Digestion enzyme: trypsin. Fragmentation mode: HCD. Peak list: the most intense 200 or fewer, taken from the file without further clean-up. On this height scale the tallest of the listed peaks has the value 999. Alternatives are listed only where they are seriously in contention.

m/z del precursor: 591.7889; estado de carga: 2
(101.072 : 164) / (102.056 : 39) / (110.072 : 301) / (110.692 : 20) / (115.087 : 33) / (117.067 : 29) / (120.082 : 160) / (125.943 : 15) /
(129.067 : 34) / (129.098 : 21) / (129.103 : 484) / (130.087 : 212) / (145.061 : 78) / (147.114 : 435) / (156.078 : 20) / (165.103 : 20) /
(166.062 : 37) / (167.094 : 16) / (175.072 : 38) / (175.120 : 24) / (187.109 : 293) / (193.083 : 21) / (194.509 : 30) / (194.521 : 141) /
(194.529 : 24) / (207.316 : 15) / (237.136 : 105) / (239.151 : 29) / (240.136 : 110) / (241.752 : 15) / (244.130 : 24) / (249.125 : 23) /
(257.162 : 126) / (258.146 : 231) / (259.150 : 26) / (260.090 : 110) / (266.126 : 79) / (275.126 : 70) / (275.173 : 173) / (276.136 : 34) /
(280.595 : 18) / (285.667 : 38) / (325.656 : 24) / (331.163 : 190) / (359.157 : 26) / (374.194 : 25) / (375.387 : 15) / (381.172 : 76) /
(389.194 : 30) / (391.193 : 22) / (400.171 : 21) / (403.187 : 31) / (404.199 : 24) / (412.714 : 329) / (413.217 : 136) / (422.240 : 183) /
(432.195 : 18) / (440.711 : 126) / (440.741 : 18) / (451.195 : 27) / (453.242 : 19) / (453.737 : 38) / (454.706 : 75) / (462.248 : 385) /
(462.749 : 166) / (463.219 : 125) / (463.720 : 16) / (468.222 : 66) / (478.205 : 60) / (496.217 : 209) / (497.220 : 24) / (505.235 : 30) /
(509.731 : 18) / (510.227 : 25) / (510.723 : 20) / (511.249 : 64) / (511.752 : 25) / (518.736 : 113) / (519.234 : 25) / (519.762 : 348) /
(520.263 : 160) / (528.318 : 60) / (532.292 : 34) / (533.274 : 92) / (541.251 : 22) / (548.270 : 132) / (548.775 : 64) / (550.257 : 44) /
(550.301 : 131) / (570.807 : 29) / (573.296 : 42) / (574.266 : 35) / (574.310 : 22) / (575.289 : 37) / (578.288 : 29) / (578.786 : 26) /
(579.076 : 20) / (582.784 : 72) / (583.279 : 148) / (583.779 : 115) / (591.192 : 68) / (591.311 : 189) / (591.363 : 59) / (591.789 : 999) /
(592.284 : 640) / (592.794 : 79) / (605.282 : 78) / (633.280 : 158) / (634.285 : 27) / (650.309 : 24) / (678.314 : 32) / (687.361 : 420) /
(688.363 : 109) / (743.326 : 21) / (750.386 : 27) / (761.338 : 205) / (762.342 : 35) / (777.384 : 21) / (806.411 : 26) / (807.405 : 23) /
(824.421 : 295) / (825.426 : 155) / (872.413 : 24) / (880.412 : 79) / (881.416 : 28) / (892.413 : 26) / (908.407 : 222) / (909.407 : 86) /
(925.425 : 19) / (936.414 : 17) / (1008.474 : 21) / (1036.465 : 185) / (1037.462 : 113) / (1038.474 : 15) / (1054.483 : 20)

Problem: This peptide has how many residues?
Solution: Peptide length = 10 residues.

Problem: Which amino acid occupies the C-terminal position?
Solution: K, that is, lysine.

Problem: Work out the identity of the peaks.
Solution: [(101.072, "immonium Q"), (110.072, "immonium H"), (117.067, "a2"), (120.082, "immonium F"), (129.103, "y1-H2O"), (130.087, "y1-NH3"), (145.061, "b2"), (147.114, "y1"), (237.136, "int. VH"), (257.162, "y2-H2O"), (258.146, "y2-NH3"), (259.150, "y2-NH3 13C"), (260.090, "b3"), (266.126, "int. HQ"), (275.126, "int. HH"), (275.173, "y2"), (276.136, "int. QF"), (331.163, "a4"), (359.157, "b4"), (374.194, "int. VHH"), (381.172, "b7^2"), (403.187, "int. HHQ"), (404.199, "y6-NH3^2"), (412.714, "y6^2"), (413.217, "y6^2 13C"), (422.240, "y3"), (453.737, "y7-NH3^2"), (454.706, "b8^2"), (462.248, "y7^2"), (462.749, "y7^2 13C"), (468.222, "a5"), (478.205, "b5-H2O"), (496.217, "b5"), (497.220, "b5 13C"), (509.731, "b9-H2O^2"), (510.227, "b9-NH3^2"), (511.249, "y8-NH3^2"), (511.752, "y8-NH3^2 13C"), (518.736, "b9^2"), (519.234, "b9^2 13C"), (519.762, "y8^2"), (520.263, "y8^2 13C"), (532.292, "y4-H2O"), (533.274, "y4-NH3"), (541.251, "int. HQFQ"), (548.270, "y9^2"), (548.775, "y9^2 13C"), (550.257, "int. HHQF"), (550.301, "y4"), (582.784, "precursor-H2O^2"), (583.279, "precursor-NH3^2"), (583.779, "precursor-NH3^2 13C"), (591.789, "precursor^2"), (605.282, "a6"), (633.280, "b6"), (634.285, "b6 13C"), (687.361, "y5"), (688.363, "y5 13C"), (743.326, "b7-H2O"), (761.338, "b7"), (762.342, "b7 13C"), (824.421, "y6"), (825.426, "y6 13C"), (880.412, "a8"), (881.416, "a8 13C"), (908.407, "b8"), (909.407, "b8 13C"), (1008.474, "a9"), (1036.465, "b9"), (1037.462, "b9 13C"), (1038.474, "b9 13C2")]

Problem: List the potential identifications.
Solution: SGN(deam)VHHQFQK
Match confidence: 99%

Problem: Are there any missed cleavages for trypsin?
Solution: Zero missed sites.

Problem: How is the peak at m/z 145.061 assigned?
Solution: What appears at m/z 145.061 is b2, namely the first 2 residues (SG), charge 1+.

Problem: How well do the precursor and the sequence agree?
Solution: theoretical_mz=591.7862; error=+4.6 ppm.

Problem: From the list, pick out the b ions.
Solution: b2, b3, b4, b5, b6, b7, b8 and b9.